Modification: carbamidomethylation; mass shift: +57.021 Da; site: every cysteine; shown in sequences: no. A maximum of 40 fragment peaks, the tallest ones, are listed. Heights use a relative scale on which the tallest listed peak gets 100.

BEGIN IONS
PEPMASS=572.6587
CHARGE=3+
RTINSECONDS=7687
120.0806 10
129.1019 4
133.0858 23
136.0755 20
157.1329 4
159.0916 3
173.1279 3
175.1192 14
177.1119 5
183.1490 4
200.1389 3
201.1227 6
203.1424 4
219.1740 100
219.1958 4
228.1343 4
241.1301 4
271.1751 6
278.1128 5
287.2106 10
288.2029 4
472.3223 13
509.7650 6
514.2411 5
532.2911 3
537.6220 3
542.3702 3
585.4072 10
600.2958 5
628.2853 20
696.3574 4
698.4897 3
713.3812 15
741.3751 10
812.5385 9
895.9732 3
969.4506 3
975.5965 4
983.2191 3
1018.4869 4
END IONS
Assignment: REPMNIYNLIAIIR
How sure: high, 99%
Modified residues: none | Precursor mass error: -0.6 ppm | Bond coverage: 9 of 13 | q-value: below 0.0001 | Taxon: Homo sapiens | Order not fixed by the main ion series: R1-M4, A11-I12
Explained peaks:
136.0755	imm(Y)
175.1192	y1+
271.1751	y2-NH3+
288.2029	y2+
472.3223	y4+
514.2411	b4+
585.4072	y5+
600.2958	a5+
628.2853	b5+
698.4897	y6+
741.3751	b6+
812.5385	y7+
975.5965	y8+
1018.4869	b8+

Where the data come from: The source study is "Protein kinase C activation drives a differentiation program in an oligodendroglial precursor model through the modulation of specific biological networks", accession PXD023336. Species of origin: Homo sapiens. Peptides were generated by digestion with trypsin. Run on Q Exactive, fragmented with HCD.